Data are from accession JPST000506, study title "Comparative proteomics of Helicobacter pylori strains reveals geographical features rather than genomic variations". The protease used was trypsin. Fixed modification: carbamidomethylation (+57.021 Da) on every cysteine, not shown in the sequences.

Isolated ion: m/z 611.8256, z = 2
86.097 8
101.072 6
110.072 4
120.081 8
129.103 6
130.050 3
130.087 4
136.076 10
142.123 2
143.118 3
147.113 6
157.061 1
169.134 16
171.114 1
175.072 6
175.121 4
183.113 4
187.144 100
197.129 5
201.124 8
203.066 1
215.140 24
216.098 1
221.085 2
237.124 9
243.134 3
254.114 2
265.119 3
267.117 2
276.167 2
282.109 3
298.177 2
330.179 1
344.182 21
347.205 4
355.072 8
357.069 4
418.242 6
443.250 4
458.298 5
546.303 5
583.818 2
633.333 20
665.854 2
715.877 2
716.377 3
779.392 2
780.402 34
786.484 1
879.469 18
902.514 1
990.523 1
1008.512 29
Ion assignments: 175.121 (y1 +R), 276.167 (y2 +T), 347.205 (y3 +A), 418.242 (y4 +A), 546.303 (y5 +Q), 633.333 (y6 +S), 780.402 (y7 +F), 879.469 (y8 +V), 1008.512 (y9 +E), 215.140 (b2 +TI), 344.182 (b3 +E), 443.250 (b4 +V), 330.179 (y3-NH3), 197.129 (b2-H2O), 187.144 (a2), 216.098 (int(SQ)), 243.134 (int(IE)), 86.097 (Imm-L/I), 101.072 (Imm-Q), 120.081 (Imm-F)
Best candidate: TIEVFSQAATR
Assignment confidence: 99%
Not ruled out: none close
Mods: none
Theoretical neutral mass: 1221.6354 Da
Matched intensity: 70%
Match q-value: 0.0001
Neutral mass: 1221.637 Da
Order not fixed by the main ion series: T1-I2